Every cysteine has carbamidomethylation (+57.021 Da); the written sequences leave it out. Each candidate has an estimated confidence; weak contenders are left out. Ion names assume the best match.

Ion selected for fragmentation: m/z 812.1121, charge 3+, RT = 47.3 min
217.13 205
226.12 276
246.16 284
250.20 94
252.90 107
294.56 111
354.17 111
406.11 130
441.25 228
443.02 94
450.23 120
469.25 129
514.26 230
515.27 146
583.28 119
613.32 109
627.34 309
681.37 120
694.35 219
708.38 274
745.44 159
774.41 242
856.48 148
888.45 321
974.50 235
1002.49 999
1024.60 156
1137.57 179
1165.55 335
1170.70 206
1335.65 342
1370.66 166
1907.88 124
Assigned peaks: 514.26: b4+, 583.28: b9++, 627.34: b5+, 745.44: y6+, 774.41: b6+, 856.48: y7-NH3+, 888.45: b7+, 974.50: a8+, 1002.49: b8+, 1165.55: b9+, 1170.70: y10+, 1335.65: b11+
Candidate: [+42.0106]-RSIDIFNNYVALLQEELKVK
Match confidence: 0.80
Next best: something else 0.20
Precursor neutral mass: 2433.314 Da

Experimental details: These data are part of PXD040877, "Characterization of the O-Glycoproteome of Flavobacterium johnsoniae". The sample under study is from Flavobacterium johnsoniae UW101. Experimental condition: strain: UW101; material: soluble fraction; extract: SDS-PAGE gel bands, trypsin digest. The digesting enzyme was trypsin. The mass spectrometer was Orbitrap Fusion Lumos.